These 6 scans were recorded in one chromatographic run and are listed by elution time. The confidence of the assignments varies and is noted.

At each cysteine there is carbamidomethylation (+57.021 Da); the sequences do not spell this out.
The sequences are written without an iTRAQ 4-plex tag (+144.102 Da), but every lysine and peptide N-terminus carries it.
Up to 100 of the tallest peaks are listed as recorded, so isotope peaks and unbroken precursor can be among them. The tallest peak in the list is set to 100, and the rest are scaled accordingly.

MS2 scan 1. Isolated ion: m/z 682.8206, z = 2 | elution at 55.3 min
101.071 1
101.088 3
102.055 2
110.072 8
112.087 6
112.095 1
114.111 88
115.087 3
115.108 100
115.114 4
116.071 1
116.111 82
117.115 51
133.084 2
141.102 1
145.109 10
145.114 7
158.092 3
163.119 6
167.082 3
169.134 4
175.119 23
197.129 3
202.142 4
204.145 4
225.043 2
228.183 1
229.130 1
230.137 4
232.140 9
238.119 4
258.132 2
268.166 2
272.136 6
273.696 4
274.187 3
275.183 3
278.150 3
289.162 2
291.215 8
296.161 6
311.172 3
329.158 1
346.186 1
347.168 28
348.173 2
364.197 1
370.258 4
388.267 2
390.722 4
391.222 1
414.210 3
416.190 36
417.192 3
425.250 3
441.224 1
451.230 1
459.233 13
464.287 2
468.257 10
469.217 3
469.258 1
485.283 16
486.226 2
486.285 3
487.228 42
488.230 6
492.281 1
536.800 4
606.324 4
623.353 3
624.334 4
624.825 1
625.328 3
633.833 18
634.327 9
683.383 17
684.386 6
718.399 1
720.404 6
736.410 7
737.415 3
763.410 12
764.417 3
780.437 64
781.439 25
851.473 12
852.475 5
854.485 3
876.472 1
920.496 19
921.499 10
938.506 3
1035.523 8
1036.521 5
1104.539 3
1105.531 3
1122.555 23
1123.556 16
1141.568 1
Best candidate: SDS[+79.9663]APPTPVNR
Match confidence: 99%
Runners-up: nothing close
Explained intensity: 76%
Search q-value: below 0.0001
Stretches of unproven order: P5-T7, P8-V9
Peak assignments: imm R-NH3 at 112.087, reporter at 114.111, reporter at 115.108, reporter at 115.114, reporter at 116.111, reporter at 117.115, whole tag at 145.109, y1-NH3 at 158.092, int. PV-CO at 169.134, y1 at 175.119, int. PV at 197.129, a1 at 204.145, b1 at 232.140, y2-NH3 at 272.136, int. PPT-H2O at 278.150, y2 at 289.162, int. PPT at 296.161, int. PVN at 311.172, b2-H2O at 329.158, b2 at 347.168, b2 isotope at 348.173, y7^2 at 390.722, y7^2 isotope at 391.222, b3-H3PO4 at 416.190, b3-H3PO4 isotope at 417.192, y4-NH3 at 468.257, y4-NH3 isotope at 469.258, y4 at 485.283, y4 isotope at 486.285, b4-H3PO4 at 487.228, b4-H3PO4 isotope at 488.230, int. PPTPV at 492.281, int. PPTPVN at 606.324, parent-H3PO4^2 at 633.833, y7-NH3 at 763.410, y7-NH3 isotope at 764.417, y7 at 780.437, y7 isotope at 781.439, y8 at 851.473, y8 isotope at 852.475, y9-H3PO4 at 920.496, y9-H3PO4 isotope at 921.499, y10-H3PO4 at 1035.523, y10-H3PO4 isotope at 1036.521

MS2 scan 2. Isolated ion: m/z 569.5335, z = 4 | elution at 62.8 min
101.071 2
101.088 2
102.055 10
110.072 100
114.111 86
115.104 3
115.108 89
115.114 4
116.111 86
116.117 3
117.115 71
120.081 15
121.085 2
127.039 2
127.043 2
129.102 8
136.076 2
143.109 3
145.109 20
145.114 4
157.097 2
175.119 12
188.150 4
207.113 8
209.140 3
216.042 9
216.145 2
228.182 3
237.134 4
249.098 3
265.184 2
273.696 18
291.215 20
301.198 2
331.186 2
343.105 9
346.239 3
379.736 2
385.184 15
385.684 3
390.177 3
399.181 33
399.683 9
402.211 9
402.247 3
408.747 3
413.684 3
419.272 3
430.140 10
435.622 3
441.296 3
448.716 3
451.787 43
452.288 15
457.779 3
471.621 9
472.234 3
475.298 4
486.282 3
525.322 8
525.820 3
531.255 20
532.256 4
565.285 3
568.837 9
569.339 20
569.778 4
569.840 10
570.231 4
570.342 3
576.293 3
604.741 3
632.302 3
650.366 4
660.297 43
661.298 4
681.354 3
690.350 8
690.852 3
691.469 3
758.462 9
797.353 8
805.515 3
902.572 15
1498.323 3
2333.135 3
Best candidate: AGEEEHVY[+79.9663]SFPNKQK
Match confidence: 70%
Runners-up: AGEEEHVYS[+79.9663]FPNKQK [30%]
The peaks do not settle the modification site.
Peak assignments, assuming the first: imm Q at 101.071, imm E at 102.055, imm H at 110.072, reporter at 114.111, reporter at 115.104, reporter at 115.108, reporter at 115.114, reporter at 116.111, reporter at 116.117, reporter at 117.115, imm F at 120.081, imm F isotope at 121.085, imm Y at 136.076, whole tag at 145.109, a1 at 188.150, int. HV-CO at 209.140, imm Y(ph) at 216.042, b1 at 216.145, int. HV at 237.134, y1 at 291.215, int. VY[+79.9663] at 343.105, y3^2 at 346.239, b6-H2O^2 at 390.177, b6^2 at 399.181, b6^2 isotope at 399.683, b3 at 402.211, y2-NH3 at 402.247, y2 at 419.272, int. VY[+79.9663]S at 430.140, b7^2 at 448.716, y5^2 at 451.787, y5^2 isotope at 452.288, y6^2 at 525.322, y6^2 isotope at 525.820, b4 at 531.255, b4 isotope at 532.256, parent-NH3^4 at 565.285, b9-H2O^2 at 604.741, a5 at 632.302, b5 at 660.297, b5 isotope at 661.298, y8-H2O^2 at 681.354, y8^2 at 690.350, y8^2 isotope at 690.852, y3 at 691.469, b6 at 797.353, y4 at 805.515, y5 at 902.572

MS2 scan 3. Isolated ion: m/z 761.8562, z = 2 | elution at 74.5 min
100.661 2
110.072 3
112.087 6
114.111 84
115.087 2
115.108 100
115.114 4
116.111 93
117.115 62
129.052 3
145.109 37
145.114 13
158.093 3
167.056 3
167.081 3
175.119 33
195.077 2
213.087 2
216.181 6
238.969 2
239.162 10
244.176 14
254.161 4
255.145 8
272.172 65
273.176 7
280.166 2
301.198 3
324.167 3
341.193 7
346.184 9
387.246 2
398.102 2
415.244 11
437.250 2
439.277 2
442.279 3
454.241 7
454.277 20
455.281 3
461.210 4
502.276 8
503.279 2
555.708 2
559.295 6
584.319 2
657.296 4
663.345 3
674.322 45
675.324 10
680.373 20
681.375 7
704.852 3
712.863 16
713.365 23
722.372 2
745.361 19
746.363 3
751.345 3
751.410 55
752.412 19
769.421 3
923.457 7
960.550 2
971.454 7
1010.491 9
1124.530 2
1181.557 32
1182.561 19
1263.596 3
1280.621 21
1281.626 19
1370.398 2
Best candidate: VGNSGDAPELS[+79.9663]PR
Match confidence: 99%
Runners-up: nothing close
Explained intensity: 86%
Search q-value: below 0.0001
Stretches of unproven order: P8-E9, L10-S11
Peak assignments: imm R-NH3 at 112.087, reporter at 114.111, reporter at 115.108, reporter at 115.114, reporter at 116.111, reporter at 117.115, whole tag at 145.109, y1-NH3 at 158.093, y1 at 175.119, a1 at 216.181, b1 at 244.176, y2-H2O at 254.161, y2-NH3 at 255.145, y2 at 272.172, y2 isotope at 273.176, b2 at 301.198, y3-H3PO4 at 341.193, a3 at 387.246, b3 at 415.244, y4-H3PO4 at 454.277, y4-H3PO4 isotope at 455.281, b4 at 502.276, b4 isotope at 503.279, b5 at 559.295, b6-NH3 at 657.296, b6 at 674.322, b6 isotope at 675.324, y6-H3PO4 at 680.373, y6-H3PO4 isotope at 681.375, parent-H3PO4^2 at 712.863, parent-H3PO4^2 isotope at 713.365, b7 at 745.361, b7 isotope at 746.363, y7-H3PO4 at 751.410, y7-H3PO4 isotope at 752.412, y9-H3PO4 at 923.457, b9 at 971.454, y10-H3PO4 at 1010.491, y11-H3PO4 at 1124.530, y12-H3PO4 at 1181.557, y12-H3PO4 isotope at 1182.561

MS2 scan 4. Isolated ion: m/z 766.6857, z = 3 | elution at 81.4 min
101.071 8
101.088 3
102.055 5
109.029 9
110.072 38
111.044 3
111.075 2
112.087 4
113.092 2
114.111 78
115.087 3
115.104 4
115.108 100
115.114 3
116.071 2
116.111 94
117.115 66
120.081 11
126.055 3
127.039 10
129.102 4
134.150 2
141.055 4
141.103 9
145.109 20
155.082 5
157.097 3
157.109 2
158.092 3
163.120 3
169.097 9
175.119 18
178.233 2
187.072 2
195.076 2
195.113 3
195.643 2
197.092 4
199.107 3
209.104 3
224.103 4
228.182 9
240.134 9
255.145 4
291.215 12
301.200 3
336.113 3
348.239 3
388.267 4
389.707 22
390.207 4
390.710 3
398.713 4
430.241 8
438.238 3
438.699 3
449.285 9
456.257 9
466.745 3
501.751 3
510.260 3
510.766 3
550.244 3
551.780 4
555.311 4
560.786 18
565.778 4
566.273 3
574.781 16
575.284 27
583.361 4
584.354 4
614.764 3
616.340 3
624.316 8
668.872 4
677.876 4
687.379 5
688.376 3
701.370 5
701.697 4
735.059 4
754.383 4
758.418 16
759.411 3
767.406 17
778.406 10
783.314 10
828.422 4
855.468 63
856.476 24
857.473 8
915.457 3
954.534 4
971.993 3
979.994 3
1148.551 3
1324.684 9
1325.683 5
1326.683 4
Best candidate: QGS[+79.9663]RPGS[+79.9663]PGSEVPAASVTGPR
Match confidence: 85%
Runners-up: nothing close
Explained intensity: 57%
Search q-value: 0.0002
Stretches of unproven order: Q1-S7, P8-E11, S16-V17, T18-P20
Peak assignments: imm Q at 101.071, imm E at 102.055, imm R-NH3 at 112.087, reporter at 114.111, reporter at 115.104, reporter at 115.108, reporter at 115.114, reporter at 116.111, reporter at 117.115, whole tag at 145.109, y1-H2O at 157.109, y1-NH3 at 158.092, y1 at 175.119, int. PAA at 240.134, y2-NH3 at 255.145, y4 at 430.241, b7-H3PO4^2 at 438.699, b4-H3PO4 at 555.311, y6 at 616.340, y7 at 687.379, y7 isotope at 688.376, y8 at 758.418, y9 at 855.468, y9 isotope at 856.476, y9 2nd isotope at 857.473, y10 at 954.534, y14 at 1324.684, y14 isotope at 1325.683, y14 2nd isotope at 1326.683

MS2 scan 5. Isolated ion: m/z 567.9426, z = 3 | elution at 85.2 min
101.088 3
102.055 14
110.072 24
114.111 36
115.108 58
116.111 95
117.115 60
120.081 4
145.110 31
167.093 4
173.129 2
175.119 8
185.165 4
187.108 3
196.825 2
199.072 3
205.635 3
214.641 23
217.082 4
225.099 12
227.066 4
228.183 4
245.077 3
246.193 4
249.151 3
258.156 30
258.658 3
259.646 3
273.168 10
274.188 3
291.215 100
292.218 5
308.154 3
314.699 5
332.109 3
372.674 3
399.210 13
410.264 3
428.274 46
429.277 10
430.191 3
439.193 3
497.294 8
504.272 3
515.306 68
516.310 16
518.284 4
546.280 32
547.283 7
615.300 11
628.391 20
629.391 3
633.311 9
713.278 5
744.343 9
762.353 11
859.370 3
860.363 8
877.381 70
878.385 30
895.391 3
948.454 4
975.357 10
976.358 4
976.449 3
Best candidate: QGS[+79.9663]FSEDVISHK
Match confidence: 98%
Runners-up: nothing close
Explained intensity: 90%
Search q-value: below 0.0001
Stretches of unproven order: G2-D7
Peak assignments: imm E at 102.055, imm H at 110.072, reporter at 114.111, reporter at 115.108, reporter at 116.111, reporter at 117.115, imm F at 120.081, whole tag at 145.110, int. SE-H2O at 199.072, y2^2 at 214.641, int. SE at 217.082, int. SH at 225.099, int. ED-H2O at 227.066, int. ED at 245.077, y3-H2O^2 at 249.151, y3^2 at 258.156, y3^2 isotope at 258.658, b1 at 273.168, y1-NH3 at 274.188, y1 at 291.215, y1 isotope at 292.218, y4^2 at 314.699, int. SED at 332.109, b3-H3PO4 at 399.210, y2-H2O at 410.264, y2 at 428.274, y2 isotope at 429.277, y3-H2O at 497.294, y3 at 515.306, y3 isotope at 516.310, b4-H3PO4 at 546.280, b4-H3PO4 isotope at 547.283, y4 at 628.391, y4 isotope at 629.391, b5-H3PO4 at 633.311, b5-H2O at 713.278, b6-H3PO4 at 762.353, b7-H3PO4 at 877.381, b7-H3PO4 isotope at 878.385, b7 at 975.357, b7 isotope at 976.358, b8-H3PO4 at 976.449

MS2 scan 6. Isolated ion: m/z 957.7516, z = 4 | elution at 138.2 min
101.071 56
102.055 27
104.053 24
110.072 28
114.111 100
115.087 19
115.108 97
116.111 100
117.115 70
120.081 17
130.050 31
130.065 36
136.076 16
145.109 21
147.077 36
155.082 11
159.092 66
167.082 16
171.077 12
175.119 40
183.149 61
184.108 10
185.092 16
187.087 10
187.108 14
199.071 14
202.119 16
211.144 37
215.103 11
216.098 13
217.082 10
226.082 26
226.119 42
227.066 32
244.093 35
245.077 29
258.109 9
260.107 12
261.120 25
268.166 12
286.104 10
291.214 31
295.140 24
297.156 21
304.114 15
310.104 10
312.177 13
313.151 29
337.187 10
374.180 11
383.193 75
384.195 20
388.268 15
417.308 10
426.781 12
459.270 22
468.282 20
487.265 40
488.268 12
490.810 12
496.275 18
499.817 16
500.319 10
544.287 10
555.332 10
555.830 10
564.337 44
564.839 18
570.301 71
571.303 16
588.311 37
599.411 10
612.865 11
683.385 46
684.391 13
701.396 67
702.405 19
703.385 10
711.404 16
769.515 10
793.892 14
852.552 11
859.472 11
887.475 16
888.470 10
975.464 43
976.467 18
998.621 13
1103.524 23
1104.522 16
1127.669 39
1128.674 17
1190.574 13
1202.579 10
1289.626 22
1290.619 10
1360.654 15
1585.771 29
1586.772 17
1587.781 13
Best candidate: KIS[+79.9663]LGTQEPSQPLPLGDLPQASVQGSELNYHR
Match confidence: 85%
Runners-up: nothing close
Explained intensity: 47%
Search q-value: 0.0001
Stretches of unproven order: I2-L18, P19-Q20, G25-L28, N29-Y30
Peak assignments: imm Q at 101.071, imm E at 102.055, imm H at 110.072, reporter at 114.111, reporter at 115.108, reporter at 116.111, reporter at 117.115, imm Y at 136.076, whole tag at 145.109, y1 at 175.119, int. PLG at 268.166, y4^2 at 295.140, int. PQA at 297.156, y2 at 312.177, int. PSQ at 313.151, int. PLGD at 383.193, int. PLGD isotope at 384.195, b1 at 417.308, int. PLGDL at 496.275, b7-H3PO4^2 at 499.817, b7-H3PO4^2 isotope at 500.319, b8-H3PO4^2 at 564.337, b8-H3PO4^2 isotope at 564.839, b3-H3PO4 at 599.411, b9-H3PO4^2 at 612.865, b5-H3PO4 at 769.515, y8 at 975.464, y8 isotope at 976.467, b7-H3PO4 at 998.621, y9 at 1103.524, y9 isotope at 1104.522, b8-H3PO4 at 1127.669, b8-H3PO4 isotope at 1128.674, y10 at 1202.579, y11 at 1289.626, y11 isotope at 1290.619, y12 at 1360.654, y14 at 1585.771, y14 isotope at 1586.772, y14 2nd isotope at 1587.781

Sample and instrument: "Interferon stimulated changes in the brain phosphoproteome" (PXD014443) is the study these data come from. This sample is of Mus musculus origin. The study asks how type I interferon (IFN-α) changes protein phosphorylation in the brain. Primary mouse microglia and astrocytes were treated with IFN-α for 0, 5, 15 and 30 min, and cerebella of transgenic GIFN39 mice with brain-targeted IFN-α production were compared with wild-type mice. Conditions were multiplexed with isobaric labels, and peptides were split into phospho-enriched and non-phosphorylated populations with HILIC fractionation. Recorded for this sample: material: primary astrocytes; extract: singly phosphorylated peptides; fraction: 2. Protease: trypsin. Measured on Q Exactive.